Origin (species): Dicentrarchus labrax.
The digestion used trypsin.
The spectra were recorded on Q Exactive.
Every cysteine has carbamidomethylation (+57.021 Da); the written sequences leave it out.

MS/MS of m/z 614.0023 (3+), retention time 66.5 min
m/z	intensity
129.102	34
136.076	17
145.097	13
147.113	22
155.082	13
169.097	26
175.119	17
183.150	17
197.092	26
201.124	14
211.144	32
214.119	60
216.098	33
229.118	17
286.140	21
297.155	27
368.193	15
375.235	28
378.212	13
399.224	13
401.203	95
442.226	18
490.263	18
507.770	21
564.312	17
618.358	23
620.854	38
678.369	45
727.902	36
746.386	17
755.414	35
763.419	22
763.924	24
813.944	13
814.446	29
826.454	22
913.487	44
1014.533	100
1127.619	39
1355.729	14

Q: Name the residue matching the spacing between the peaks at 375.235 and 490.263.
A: The difference is 115.028, which corresponds to aspartate (D), residue mass 115.027.

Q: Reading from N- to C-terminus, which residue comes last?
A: The residue is arginine (R).

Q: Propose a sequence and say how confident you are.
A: VNTAVDLITSAHKDISR (prob. 99%)

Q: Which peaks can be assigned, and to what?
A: y1 at 175.119 | b2-NH3 at 197.092 | IS internal at 201.124 | b2 at 214.119 | NT internal at 216.098 | DL internal at 229.118 | AVD internal at 286.140 | b3-H2O at 297.155 | b4-H2O at 368.193 | y3 at 375.235 | y6++ at 378.212 | AVDL internal at 399.224 | y4 at 490.263 | y9++ at 507.770 | y10++ at 564.312 | y5 at 618.358 | y11++ at 620.854 | y12++ at 678.369 | y13++ at 727.902 | y6 at 755.414 | y14++ at 763.419 | y14++ 13C at 763.924 | y15++ at 813.944 | y8 at 913.487 | y10 at 1127.619 | y12 at 1355.729